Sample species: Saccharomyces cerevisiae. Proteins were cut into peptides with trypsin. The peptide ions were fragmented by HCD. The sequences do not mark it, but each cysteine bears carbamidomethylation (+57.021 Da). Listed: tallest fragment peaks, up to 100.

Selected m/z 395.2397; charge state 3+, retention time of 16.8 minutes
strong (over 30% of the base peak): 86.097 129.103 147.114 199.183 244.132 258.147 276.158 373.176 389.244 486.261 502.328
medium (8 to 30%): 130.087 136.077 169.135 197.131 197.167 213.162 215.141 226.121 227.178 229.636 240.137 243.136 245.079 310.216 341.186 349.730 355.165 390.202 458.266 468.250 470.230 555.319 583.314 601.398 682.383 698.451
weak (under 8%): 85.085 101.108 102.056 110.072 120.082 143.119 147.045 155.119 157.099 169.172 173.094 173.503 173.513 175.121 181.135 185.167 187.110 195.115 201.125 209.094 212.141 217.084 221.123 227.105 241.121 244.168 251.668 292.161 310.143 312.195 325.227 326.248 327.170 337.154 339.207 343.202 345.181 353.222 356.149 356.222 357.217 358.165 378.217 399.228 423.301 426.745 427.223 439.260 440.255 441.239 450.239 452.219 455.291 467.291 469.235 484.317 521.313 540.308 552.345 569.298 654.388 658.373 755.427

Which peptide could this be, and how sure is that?
1) KDEIPVLLEK - almost certain, 99%

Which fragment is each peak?
147.114: y1
276.158: y2
389.244: y3
502.328: y4
251.668: y4 2+
601.398: y5
698.451: y6
349.730: y6 2+
244.132: b2
373.176: b3
486.261: b4
583.314: b5
292.161: b5 2+
682.383: b6
129.103: y1-H2O
130.087: y1-NH3
258.147: y2-H2O
484.317: y4-H2O
226.121: b2-H2O
227.105: b2-NH3
355.165: b3-H2O
356.149: b3-NH3
468.250: b4-H2O
469.235: b4-NH3
101.108: a1
345.181: a3
458.266: a4
555.319: a5
654.388: a6
169.135: int PV-CO
185.167: int VL-CO
197.131: int PV
199.183: int LL-CO
213.162: int VL
215.141: int EI-CO
217.084: int DE-CO
227.178: int LL
243.136: int EI
245.079: int DE
310.216: int IPV
326.248: int VLL
356.222: int LLE
358.165: int DEI
423.301: int IPVL
439.260: int EIPV
455.291: int VLLE
552.345: int PVLLE
86.097: L/I immonium
102.056: E immonium

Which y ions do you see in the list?
y1, y2, y3, y4, y5 and y6.

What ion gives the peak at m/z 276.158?
m/z 276.158 = y2; the last 2 residues (EK), charge 1+.

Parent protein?
Elongation factor 2 (EFT1, P32324), residues 293 to 302.

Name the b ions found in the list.
b2, b3, b4, b5 and b6.